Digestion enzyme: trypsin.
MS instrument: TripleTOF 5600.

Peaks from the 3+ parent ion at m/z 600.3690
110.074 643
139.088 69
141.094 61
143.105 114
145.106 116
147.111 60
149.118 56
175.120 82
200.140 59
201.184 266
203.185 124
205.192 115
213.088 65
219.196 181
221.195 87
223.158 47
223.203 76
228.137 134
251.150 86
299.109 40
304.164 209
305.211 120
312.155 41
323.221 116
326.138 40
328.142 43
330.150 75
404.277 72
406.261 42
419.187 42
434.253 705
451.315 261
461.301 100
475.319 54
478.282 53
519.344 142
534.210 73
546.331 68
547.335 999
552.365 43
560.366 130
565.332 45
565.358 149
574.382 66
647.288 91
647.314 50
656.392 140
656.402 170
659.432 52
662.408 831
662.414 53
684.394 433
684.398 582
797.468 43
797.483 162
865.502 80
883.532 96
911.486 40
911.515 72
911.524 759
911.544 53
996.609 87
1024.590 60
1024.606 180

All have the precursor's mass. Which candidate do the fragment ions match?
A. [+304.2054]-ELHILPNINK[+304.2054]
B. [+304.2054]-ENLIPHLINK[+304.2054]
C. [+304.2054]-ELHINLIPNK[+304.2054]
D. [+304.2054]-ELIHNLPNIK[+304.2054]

Choice C ([+304.2054]-ELHINLIPNK[+304.2054]). Matched b and y ions: 6 for A, 3 for B, 9 for C and 6 for D.

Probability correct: 0.99
Peak identities: {"110.074": "H immonium", "251.150": "int. LH", "305.211": "whole tag", "406.261": "a1", "434.253": "b1", "451.315": "y1", "519.344": "a2", "547.335": "b2", "565.358": "y2", "656.402": "a3", "662.414": "y3", "684.398": "b3", "797.483": "b4", "883.532": "a5", "911.524": "b5", "996.609": "a6", "1024.606": "b6"}